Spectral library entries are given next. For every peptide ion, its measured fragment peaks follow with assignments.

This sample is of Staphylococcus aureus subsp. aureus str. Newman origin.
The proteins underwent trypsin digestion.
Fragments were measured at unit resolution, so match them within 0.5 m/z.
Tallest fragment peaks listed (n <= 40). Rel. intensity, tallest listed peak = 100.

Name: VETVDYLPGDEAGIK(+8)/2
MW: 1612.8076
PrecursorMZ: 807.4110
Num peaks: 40
411.2 4 b4-18
461.3 2
526.4 2 b5-18
544.4 3 b5
574.4 6
590.3 4
673.4 5
684.5 6
685.4 5
689.3 10 b6-18
693.5 5 y13^2
703.4 7
707.4 6 b6
757.5 5
775.4 4
789.6 8
790.5 5
793.7 6
794.5 100 y8
795.5 25 y8 M+1
798.6 8 precursor-18^2
907.5 27 y9
908.6 8 y9 M+1
911.5 2
912.5 4
913.6 2
1000.2 2
1032.3 3
1039.7 2
1040.7 3
1041.7 2
1070.5 12 y10
1071.6 5
1140.7 2
1141.7 5
1142.7 5
1185.6 16 y11
1186.6 8 y11 M+1
1284.8 4 y12
1385.9 3
Confidence: almost certain

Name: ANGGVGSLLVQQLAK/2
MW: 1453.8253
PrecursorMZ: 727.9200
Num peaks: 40
354.2 14
382.3 11 b5-17
459.4 18 y4
556.4 9
569.5 9 y5-18
570.4 12 y5-17
574.2 19
587.5 48 y5
588.4 13 y5 M+1
592.3 17
621.3 14
635.7 24 y13^2
638.5 12 b8-18
639.5 14 b8-17
686.6 56 y6
687.5 24 y6 M+1
701.5 14
710.4 95
711.2 50
716.0 27
716.9 19
719.2 100 precursor-18^2
752.5 15 b9-17
799.6 59 y7
800.7 27 y7 M+1
822.5 31
850.6 13 b10-18
851.6 19 b10-17
852.7 10 b10-17 M+1
868.6 14 b10
912.8 20 y8
913.7 13 y8 M+1
966.6 15
978.7 11 b11-18
999.7 22 y9
1056.8 89 y10
1057.8 54 y10 M+1
1124.7 9 b12
1163.8 10
1308.9 11 b14
Confidence: almost certain

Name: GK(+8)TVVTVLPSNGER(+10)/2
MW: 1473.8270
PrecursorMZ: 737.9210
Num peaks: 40
293.2 3
394.3 3 b4
457.5 3
475.4 8 b5-18
493.3 14 b5
494.4 3 b5 M+1
576.5 6 b6-18
583.4 3
594.4 6 b6
606.5 3
622.5 4
668.5 10
669.4 100 y6
670.4 10 y6 M+1
675.5 20 b7-18
693.5 33 b7
719.6 15
720.6 14
721.9 5
728.8 22 precursor-18^2
781.5 5
782.5 80 y7
783.4 8 y7 M+1
788.6 16 b8-18
789.6 3
805.8 7
806.6 51 b8
807.6 4 b8 M+1
881.6 32 y8
882.6 5 y8 M+1
964.3 3
981.6 4
982.6 77 y9
983.6 8 y9 M+1
1081.7 31 y10
1082.8 6 y10 M+1
1180.7 14 y11
1181.8 3 y11 M+1
1263.7 3 y12-18
1281.8 8 y12
Confidence: almost certain